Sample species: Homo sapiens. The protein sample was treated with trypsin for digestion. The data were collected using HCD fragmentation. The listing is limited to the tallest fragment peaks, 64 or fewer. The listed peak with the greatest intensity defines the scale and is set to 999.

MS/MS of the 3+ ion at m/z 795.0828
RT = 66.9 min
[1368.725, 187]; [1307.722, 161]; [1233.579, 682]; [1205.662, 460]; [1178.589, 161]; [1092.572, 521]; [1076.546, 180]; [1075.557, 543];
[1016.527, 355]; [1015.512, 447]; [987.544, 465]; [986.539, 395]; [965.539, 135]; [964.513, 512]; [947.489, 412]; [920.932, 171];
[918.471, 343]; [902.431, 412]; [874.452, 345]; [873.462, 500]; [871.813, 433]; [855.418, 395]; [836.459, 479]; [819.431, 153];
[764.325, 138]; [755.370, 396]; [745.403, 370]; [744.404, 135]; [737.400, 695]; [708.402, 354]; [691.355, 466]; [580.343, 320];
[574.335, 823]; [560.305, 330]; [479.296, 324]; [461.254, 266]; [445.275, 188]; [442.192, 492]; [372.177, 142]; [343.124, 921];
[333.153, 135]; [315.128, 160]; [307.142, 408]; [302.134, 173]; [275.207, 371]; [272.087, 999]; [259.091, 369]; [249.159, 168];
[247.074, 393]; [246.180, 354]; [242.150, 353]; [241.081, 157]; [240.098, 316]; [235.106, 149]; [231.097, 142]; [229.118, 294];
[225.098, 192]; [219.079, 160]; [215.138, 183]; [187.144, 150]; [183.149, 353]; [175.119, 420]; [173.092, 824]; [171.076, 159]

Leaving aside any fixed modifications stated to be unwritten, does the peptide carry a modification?
Reportable modification: yes; acetylation on the N-terminus.

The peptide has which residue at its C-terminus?
K, that is, lysine.

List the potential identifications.
* (+42.01)-GDGAVKQGFLYLQQQQTFGKK - 0.99

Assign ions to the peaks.
275.207 -> y2, 479.296 -> y4, 580.343 -> y5, 708.402 -> y6, 836.459 -> y7, 964.513 -> y8, 1092.572 -> y9, 1205.662 -> y10, 1368.725 -> y11, 272.087 -> b3, 343.124 -> b4, 442.192 -> b5, 755.370 -> b8, 902.431 -> b9, 1015.512 -> b10, 1178.589 -> b11, 819.431 -> y7-17, 947.489 -> y8-17, 1075.557 -> y9-17, 315.128 -> a4, 333.153 -> internal-QGF

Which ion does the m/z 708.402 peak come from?
The ion y6 accounts for m/z 708.402: the last 6 residues (QTFGKK), charge 1+.

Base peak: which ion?
mz=272.087; ion=b3; description=the first 3 residues (GDG), charge 1+

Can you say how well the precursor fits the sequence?
The calculated value is m/z 795.0850, and the resulting error is -2.8 ppm.